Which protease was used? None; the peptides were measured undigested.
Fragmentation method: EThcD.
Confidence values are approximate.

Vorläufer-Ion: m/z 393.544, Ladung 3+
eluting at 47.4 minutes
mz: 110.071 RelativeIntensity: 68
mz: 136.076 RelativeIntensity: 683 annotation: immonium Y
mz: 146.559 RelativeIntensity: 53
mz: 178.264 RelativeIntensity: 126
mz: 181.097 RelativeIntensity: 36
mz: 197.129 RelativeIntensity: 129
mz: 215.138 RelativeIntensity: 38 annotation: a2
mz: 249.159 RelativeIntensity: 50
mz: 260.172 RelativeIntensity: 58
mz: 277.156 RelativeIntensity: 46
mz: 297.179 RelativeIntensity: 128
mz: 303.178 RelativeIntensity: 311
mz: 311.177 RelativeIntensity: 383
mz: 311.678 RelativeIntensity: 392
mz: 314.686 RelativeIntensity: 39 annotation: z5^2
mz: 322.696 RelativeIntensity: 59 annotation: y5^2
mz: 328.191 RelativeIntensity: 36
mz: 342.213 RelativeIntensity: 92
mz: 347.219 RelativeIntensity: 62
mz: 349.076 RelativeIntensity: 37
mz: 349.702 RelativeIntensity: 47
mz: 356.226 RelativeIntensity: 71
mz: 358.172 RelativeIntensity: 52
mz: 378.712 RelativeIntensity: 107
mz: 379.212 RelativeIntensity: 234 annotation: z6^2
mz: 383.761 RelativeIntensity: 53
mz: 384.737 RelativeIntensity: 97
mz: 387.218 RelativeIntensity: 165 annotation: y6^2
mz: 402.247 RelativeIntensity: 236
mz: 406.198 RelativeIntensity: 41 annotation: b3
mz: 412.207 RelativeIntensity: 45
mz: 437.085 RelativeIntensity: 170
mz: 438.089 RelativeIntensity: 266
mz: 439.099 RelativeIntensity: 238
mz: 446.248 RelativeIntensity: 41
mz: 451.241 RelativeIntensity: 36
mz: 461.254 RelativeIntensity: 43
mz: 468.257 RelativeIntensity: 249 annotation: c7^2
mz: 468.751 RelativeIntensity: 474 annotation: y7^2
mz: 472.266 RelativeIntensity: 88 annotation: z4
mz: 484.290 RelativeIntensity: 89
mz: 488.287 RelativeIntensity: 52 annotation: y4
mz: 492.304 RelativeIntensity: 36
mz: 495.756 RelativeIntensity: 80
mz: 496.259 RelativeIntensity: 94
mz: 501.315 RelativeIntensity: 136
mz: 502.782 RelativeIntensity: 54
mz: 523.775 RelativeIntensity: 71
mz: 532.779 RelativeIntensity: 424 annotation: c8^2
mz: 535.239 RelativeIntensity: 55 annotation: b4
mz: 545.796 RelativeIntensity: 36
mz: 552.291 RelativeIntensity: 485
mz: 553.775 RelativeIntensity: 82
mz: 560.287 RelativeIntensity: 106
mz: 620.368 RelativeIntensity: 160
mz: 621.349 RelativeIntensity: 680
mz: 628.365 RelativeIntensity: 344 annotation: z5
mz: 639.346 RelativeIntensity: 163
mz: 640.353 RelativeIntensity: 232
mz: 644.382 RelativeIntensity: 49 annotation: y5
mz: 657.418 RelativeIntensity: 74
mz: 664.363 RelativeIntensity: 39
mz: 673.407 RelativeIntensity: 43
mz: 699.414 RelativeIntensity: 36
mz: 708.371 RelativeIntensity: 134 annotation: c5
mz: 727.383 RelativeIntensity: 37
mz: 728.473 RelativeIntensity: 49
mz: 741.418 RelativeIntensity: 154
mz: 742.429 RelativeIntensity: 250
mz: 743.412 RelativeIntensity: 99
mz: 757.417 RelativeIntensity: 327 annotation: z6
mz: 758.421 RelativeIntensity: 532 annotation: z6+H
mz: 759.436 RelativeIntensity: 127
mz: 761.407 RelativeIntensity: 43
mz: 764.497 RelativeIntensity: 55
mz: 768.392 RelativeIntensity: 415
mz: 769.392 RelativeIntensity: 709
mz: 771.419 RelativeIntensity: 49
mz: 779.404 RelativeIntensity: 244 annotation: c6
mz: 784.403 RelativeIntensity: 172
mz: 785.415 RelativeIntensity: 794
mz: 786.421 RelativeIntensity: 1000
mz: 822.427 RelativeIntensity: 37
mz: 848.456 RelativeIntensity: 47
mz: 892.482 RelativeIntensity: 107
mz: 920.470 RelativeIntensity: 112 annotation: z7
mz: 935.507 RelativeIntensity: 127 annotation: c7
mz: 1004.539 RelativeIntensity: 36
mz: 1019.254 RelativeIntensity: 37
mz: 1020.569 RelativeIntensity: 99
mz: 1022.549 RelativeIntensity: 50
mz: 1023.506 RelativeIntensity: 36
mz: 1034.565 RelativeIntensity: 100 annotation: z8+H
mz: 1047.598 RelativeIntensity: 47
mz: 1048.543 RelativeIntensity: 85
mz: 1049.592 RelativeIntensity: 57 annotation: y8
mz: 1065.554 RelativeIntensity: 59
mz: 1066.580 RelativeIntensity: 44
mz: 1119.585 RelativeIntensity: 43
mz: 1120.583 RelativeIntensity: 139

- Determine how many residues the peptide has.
  Residues: 9.

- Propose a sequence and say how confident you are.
  ELYERAREL
Certainty: 99%
Lower-ranked matches: none

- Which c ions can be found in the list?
  c5, c6, c7 and c8.

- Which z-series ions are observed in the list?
  z4, z5, z6 and z7.

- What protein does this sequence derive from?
  Ribosomal biogenesis protein LAS1L (LAS1L, Q9Y4W2), residues 264 to 272.